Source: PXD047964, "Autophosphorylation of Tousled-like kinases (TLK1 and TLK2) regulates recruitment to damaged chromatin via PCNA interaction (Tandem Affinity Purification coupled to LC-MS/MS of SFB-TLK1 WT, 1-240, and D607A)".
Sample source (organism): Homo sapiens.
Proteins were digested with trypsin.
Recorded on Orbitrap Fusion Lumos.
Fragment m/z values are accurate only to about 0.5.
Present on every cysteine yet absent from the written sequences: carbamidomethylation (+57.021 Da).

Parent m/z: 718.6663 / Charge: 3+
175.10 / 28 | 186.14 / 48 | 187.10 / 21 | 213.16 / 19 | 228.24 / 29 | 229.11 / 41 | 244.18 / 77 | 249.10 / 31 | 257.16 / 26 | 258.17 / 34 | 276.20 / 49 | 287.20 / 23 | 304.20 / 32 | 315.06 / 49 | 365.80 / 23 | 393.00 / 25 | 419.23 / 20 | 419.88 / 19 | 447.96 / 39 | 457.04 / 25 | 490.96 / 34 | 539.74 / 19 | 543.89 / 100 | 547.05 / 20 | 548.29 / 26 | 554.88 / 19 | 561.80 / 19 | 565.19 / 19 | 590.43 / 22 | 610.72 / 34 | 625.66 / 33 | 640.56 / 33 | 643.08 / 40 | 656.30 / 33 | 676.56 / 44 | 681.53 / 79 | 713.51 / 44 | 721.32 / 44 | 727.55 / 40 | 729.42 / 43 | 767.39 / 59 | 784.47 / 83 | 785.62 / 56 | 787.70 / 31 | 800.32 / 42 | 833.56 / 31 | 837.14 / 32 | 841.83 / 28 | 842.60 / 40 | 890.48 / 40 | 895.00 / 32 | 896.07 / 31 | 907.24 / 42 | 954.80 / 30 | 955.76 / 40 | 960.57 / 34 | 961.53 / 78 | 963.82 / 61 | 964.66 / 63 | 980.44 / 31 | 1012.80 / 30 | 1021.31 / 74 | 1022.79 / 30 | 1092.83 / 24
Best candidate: INNEDNSQ(-17.03)FKDHPTLNER
Confidence in the match: 25%
Also possible: INNEDN(-17.03)SQFKDHPTLNER (prob. 10%); INNEDNSQFKDHPTLN(-17.03)ER (prob. 10%)
Observed mass: 2152.977 Da
Labelled peaks under the best match: 175.10: y1; 304.20: y2; 729.42: y6; 419.88: y10+++; 842.60: y14++; 907.24: y15++; 963.82: y16++; 643.08: y16+++; 1021.31: y17++; 228.24: b2; 713.51: b12++; 287.20: y2-NH3